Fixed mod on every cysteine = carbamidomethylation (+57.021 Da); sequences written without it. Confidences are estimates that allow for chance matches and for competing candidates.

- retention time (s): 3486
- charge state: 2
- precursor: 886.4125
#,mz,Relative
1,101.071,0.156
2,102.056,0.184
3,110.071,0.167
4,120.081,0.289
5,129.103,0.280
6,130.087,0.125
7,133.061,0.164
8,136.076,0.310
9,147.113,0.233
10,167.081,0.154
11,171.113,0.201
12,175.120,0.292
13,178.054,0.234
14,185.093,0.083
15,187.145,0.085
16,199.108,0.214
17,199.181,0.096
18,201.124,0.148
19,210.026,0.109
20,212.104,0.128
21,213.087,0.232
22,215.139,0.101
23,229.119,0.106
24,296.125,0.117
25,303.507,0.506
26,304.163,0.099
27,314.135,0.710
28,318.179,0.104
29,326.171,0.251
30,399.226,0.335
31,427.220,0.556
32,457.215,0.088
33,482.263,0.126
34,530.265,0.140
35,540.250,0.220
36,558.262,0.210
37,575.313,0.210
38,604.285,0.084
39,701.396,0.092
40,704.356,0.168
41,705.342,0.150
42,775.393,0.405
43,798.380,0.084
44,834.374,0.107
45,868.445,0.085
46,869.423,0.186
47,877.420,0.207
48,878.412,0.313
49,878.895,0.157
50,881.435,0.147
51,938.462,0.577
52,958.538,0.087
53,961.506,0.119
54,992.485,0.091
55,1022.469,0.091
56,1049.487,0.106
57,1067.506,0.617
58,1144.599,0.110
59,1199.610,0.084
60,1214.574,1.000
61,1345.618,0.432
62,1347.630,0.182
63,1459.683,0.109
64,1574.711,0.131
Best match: TPDLMFEYAETAVER (very strong)
PTMs: none
Formula: C78H118N18O27S
Intensity explained: 64%
Protein match: N5-carboxyaminoimidazole ribonucleotide mutase (purE, A0A3D9I155)
Position in protein: 42-56
Stretches of unproven order: T1-P2, T11-V13
Annotated peaks: 175.120 y1; 304.163 y2; 575.313 y5; 704.356 y6; 775.393 y7; 938.462 y8; 1067.506 y9; 1214.574 y10; 1345.618 y11; 199.108 b2; 314.135 b3; 427.220 b4; 558.262 b5; 834.374 b7; 1049.487 y9-H2O; 296.125 b3-H2O; 540.250 b5-H2O; 171.113 a2; 399.226 a4; 530.265 a5; 877.420 precursor-H2O++; 185.093 int(PD-CO); 201.124 int(DL-CO); 213.087 int(PD); 229.119 int(DL); 326.171 int(PDL); 457.215 int(PDLM); 604.285 int(PDLMF); 102.056 imm. E; 120.081 imm. F; 136.076 imm. Y

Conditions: The sample was sourced from Cohnella sp. The sample: strain: 56 VKM B-36720; genome: JAZDQE000000000; material: culture supernatant (secretome); extract: in-gel tryptic digest. The sample was digested using trypsin. Peptides were fragmented with HCD and the spectra were recorded on Q Exactive HF.